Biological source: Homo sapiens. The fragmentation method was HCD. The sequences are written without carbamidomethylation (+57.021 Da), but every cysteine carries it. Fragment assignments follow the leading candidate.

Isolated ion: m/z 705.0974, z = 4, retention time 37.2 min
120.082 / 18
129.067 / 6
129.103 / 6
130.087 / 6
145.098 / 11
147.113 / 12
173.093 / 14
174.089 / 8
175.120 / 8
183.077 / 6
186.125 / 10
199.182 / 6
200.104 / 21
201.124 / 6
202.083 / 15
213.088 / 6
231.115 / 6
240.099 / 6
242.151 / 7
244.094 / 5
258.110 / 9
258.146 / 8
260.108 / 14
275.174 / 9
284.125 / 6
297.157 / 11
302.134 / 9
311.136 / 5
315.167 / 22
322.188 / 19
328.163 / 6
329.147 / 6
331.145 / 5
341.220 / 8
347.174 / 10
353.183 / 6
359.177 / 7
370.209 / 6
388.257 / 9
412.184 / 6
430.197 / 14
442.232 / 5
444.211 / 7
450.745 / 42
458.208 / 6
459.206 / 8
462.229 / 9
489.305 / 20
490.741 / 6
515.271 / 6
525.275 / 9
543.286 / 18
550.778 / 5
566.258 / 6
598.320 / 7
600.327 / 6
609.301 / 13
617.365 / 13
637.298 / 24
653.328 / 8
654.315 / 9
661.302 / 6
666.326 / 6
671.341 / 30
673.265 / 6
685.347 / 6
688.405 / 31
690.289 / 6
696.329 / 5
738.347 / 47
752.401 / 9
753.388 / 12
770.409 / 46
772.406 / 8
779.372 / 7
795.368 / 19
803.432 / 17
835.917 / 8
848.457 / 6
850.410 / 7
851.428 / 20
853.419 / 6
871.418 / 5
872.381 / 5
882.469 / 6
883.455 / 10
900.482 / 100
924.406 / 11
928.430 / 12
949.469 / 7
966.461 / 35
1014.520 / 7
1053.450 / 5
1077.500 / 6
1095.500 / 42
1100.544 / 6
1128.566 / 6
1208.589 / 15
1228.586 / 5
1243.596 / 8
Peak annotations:
147.11,y1
275.17,y2
388.26,y3
489.31,y4
617.37,y5
688.41,y6
803.43,y7
900.48,y8
450.75,y8(2+)
1014.52,y9
1128.57,y10
1243.60,y11
173.09,b2
302.13,b3
430.20,b4
543.29,b5
671.34,b6
770.41,b7
1100.54,b10
1228.59,b11
129.10,y1-H2O
130.09,y1-NH3
258.15,y2-NH3
882.47,y8-H2O
883.46,y8-NH3
442.23,y8-NH3(2+)
850.41,y15-H2O(2+)
284.13,b3-H2O
412.18,b4-H2O
525.28,b5-H2O
653.33,b6-H2O
654.32,b6-NH3
752.40,b7-H2O
753.39,b7-NH3
145.10,a2
200.10,internal QA
213.09,internal PD
231.12,internal VM
240.10,internal EQ-H2O
242.15,internal QL
244.09,internal QD
258.11,internal EQ
260.11,internal MQ
311.14,internal AEQ-H2O
328.16,internal QAQ
329.15,internal AEQ
331.15,internal MQA
341.22,internal LQV
347.17,internal AQF
359.18,internal QVM
370.21,internal QLQ
459.21,internal MQAQ
120.08,immonium F
Candidate: TAEQLQVMQAQFAQDNNPDAQTLQK
How sure: secure
PTMs: none
Monoisotopic mass: 2816.3399 Da
Precursor mass error: +7.3 ppm
Share of listed intensity explained: 57%
Protein match: LIM/homeobox protein Lhx6 (LHX6, Q9UPM6)
Measured neutral mass: 2816.360 Da
Stretches of unproven order: T1-A2, M8-A10, F12-Q14